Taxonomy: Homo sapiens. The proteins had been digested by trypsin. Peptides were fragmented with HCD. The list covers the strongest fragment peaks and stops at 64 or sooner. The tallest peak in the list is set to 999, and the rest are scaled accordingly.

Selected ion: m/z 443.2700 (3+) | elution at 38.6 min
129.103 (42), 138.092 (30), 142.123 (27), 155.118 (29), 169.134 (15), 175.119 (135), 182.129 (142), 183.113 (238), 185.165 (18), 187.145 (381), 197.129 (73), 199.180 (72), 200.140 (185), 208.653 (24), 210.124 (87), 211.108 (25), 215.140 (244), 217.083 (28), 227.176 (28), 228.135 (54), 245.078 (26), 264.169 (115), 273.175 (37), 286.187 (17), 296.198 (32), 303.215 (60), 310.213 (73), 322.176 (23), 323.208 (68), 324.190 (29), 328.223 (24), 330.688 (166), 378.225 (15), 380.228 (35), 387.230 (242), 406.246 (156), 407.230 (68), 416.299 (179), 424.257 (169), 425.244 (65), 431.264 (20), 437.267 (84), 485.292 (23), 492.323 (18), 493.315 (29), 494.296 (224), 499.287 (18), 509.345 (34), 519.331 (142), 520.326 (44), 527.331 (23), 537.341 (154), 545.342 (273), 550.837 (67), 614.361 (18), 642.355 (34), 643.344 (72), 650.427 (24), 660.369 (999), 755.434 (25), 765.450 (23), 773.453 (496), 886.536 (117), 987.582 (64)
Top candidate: QVITLLN(deam)ELKR
Certainty: 99%
Monoisotopic mass: 1326.7871 Da
Error: +0.8 ppm
Explained intensity: 82%
From protein: 3-ketoacyl-CoA thiolase, peroxisomal (ACAA1, P09110)
Species: Homo sapiens
Marked peaks: 175.119: y1, 303.215: y2, 416.299: y3, 208.653: y3(2+), 545.342: y4, 273.175: y4(2+), 660.369: y5, 330.688: y5(2+), 773.453: y6, 387.230: y6(2+), 886.536: y7, 987.582: y8, 494.296: y8(2+), 550.837: y9(2+), 228.135: b2, 286.187: y2-NH3, 527.331: y4-H2O, 264.169: y4-H2O(2+), 642.355: y5-H2O, 643.344: y5-NH3, 322.176: y5-NH3(2+), 378.225: y6-H2O(2+), 485.292: y8-H2O(2+), 210.124: b2-H2O, 211.108: b2-NH3, 323.208: b3-H2O, 324.190: b3-NH3, 424.257: b4-H2O, 425.244: b4-NH3, 537.341: b5-H2O, 650.427: b6-H2O, 765.450: b7-H2O, 200.140: a2, 437.267: precursor-H2O(3+), 187.145: internal-IT-CO, 197.129: internal-IT-H2O, 199.180: internal-LL-CO, 215.140: internal-IT, 217.083: internal-N(deam)E-CO, 227.176: internal-LL, 245.078: internal-N(deam)E, 310.213: internal-ITL-H2O, 328.223: internal-ITL